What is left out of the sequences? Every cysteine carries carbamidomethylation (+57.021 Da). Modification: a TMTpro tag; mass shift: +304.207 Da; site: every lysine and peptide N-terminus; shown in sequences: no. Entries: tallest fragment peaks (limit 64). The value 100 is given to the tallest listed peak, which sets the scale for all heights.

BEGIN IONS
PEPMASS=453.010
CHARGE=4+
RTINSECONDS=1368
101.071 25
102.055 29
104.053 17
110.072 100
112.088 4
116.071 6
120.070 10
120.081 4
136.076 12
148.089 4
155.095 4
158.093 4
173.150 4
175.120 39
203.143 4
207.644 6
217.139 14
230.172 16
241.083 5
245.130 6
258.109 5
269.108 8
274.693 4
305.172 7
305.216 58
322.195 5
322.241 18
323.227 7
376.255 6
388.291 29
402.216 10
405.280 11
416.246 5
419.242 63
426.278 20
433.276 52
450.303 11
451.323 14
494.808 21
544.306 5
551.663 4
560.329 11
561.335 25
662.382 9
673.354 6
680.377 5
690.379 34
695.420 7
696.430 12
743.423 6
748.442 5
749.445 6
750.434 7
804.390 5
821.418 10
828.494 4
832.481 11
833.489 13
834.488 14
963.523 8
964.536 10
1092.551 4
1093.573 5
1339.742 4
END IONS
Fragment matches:
y1 +R: 175.12
y3 +PF: 419.24
y4^2 +K: 426.28
y5^2 +H: 494.81
y6^2 +M: 560.33
b1 +Q: 433.28
b2 +Q: 561.34
b3 +E: 690.38
b4 +M: 821.42
y1-17: 158.09
y3-17: 402.22
b2-17: 544.31
b3-17: 673.35
b4-17: 804.39
a1: 405.28
a3: 662.38
PF internal: 245.13
QE internal: 258.11
MH internal: 269.11
Imm-Q: 101.07
Imm-E: 102.06
Imm-M: 104.05
Imm-H: 110.07
Imm-R-17: 112.09
Imm-F: 120.08
whole tag: 305.22
Match: QQEMHKPFR
Probability: 0.99
Alternative assignments: none found
Explained intensity: 65%; Backbone bonds with an ion: 7 of 8; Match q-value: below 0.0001; Protein match: Rho GTPase-activating protein 21 (Arhgap21, Q6DFV3); Organism: Mus musculus; Residues whose order the peaks leave open: P7-F8

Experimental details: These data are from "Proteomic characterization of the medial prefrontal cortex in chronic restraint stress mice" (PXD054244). The biological material was derived from Mus musculus. The proteins were cleaved with trypsin. Tandem mass spectra were obtained on Orbitrap Fusion Lumos.